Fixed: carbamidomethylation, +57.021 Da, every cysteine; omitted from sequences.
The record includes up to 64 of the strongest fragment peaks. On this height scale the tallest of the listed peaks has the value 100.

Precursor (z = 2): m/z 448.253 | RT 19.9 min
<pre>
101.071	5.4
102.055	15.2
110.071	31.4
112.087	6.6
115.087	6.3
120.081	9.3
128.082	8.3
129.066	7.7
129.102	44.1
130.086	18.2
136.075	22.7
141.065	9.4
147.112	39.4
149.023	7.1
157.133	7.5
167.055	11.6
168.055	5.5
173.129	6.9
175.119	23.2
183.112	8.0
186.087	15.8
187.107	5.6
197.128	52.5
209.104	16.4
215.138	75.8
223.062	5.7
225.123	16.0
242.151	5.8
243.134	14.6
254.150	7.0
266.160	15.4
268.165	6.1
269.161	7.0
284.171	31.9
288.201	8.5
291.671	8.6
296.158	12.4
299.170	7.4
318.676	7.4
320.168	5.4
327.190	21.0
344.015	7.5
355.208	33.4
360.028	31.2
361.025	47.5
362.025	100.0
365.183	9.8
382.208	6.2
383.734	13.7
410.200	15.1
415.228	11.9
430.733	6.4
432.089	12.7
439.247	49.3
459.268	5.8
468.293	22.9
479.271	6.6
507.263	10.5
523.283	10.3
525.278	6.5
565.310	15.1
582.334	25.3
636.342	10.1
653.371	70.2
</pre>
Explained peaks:
147.11 y1+ +K
284.17 y2+ +H
355.21 y3+ +A
468.29 y4+ +I
582.33 y5+ +N
291.67 y5++
653.37 y6+ +A
327.19 y6++
383.73 y7++ +L
243.13 b2+ +EL
129.10 y1-H2O+
130.09 y1-NH3+
266.16 y2-H2O+
565.31 y5-NH3+
636.34 y6-NH3+
318.68 y6-NH3++
225.12 b2-H2O+
296.16 b3-H2O+
410.20 b4-H2O+
523.28 b5-H2O+
102.06 a1+
215.14 a2+
439.25 precursor-H2O++
186.09 int AN
209.10 int AH
299.17 int LAN
110.07 Imm-H
Sequences that fit:
- ELANIAHK - confident
Mods: none
Molecular formula: C39H66N12O12
Calculated mass: 894.4923 Da
Share of listed intensity explained: 56%
Bond coverage: 7 of 7
Organism: Marchantia polymorpha
Stretches of unproven order: none

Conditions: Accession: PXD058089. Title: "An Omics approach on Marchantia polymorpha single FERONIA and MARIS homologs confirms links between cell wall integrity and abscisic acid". Species sampled: Marchantia polymorpha. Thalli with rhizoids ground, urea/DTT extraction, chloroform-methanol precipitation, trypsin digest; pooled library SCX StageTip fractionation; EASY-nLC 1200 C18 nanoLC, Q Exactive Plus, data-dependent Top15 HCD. The protein sample was treated with trypsin for digestion. Instrument used: Q Exactive Plus. Fragmentation used: HCD.